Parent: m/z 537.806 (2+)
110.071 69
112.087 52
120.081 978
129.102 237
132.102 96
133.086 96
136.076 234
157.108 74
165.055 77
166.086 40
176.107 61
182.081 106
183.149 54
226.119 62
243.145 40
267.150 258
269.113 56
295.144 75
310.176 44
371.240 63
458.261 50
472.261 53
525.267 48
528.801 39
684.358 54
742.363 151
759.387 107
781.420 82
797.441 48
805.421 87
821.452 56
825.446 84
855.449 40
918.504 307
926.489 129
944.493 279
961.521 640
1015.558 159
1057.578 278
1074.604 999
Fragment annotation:
132.102 y1
821.452 y7
918.504 y8
759.387 b6
472.261 b8 2+
742.363 b6-NH3
855.449 b7-NH3
926.489 b8-NH3
528.801 precursor-H2O 2+
1074.604 precursor
112.087 imm. R-NH3
120.081 imm. F
Putative peptide: RPSFRDLAL (0.99)
Chemical formula: C48H79N15O13; Calculated monoisotopic mass: 1073.5982 Da; Share of listed intensity explained: 47%; Bond coverage: 4 of 8; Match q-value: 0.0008; Species: Homo sapiens; Order not fixed by the main ion series: S3-D6, L7-A8

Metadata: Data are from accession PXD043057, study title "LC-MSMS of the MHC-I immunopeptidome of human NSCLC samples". The sample material stems from Homo sapiens. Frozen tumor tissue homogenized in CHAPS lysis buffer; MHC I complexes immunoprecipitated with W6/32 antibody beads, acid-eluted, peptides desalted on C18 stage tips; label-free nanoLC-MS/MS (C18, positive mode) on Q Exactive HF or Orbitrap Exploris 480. The sample: material: lung tumor tissue; clinical group: non-small cell lung carcinoma; extract: MHC class I immunoprecipitation (W6/32), eluted peptides. Data were acquired on peptides that had not been treated with a protease.